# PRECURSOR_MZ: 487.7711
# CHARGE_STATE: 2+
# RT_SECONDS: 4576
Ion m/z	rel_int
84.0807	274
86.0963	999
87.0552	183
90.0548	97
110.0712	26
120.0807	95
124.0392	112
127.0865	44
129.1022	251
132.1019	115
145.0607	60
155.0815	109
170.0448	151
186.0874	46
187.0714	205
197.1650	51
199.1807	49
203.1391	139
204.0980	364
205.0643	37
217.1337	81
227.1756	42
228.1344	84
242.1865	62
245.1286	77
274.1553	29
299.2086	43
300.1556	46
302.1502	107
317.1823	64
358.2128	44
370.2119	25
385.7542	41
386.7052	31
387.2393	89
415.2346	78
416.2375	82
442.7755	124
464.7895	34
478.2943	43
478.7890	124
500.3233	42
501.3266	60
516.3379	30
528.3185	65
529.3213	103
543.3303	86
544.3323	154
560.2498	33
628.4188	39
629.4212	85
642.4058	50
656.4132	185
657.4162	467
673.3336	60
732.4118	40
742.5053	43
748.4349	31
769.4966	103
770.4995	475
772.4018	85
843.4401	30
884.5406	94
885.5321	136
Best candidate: GM[+15.9949]VQQLVAL - 0.98
Elemental formula: C42H75N11O13S
Calculated monoisotopic mass: 973.5267 Da
Error: +1.0 ppm
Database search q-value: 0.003
Precursor neutral mass: 973.528 Da
Stretches of unproven order: G1-M2, V3-Q5
Matched peaks:
86.0963,imm L/I
132.1019,y1
203.1391,y2
205.0643,b2
560.2498,b5
673.3336,b6
772.4018,b7
843.4401,b8
Probable co-eluting peptide: KLGPFLLNA, 2+, precursor 486.80. Ions: y1 90.0548, y2 204.0980, b2 242.1865, b3 299.2086, y3 317.1823, b5 543.3303, b6 656.4132, b7 769.4966

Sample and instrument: The sample under study is from Homo sapiens. Sample details: run type: fraction series; strain: SK-N-MC expressing HLA-A*02:01; material: cells; health: Ewing sarcoma; treatment: interferon gamma; dose: 100 IU/mL; time: 24 h; extract: HLA class I peptides (bb7.2 immunoprecipitation); fraction: 8. The peptides were analyzed without enzymatic digestion. The fragmentation method was HCD, and the measurements were made on Orbitrap Fusion.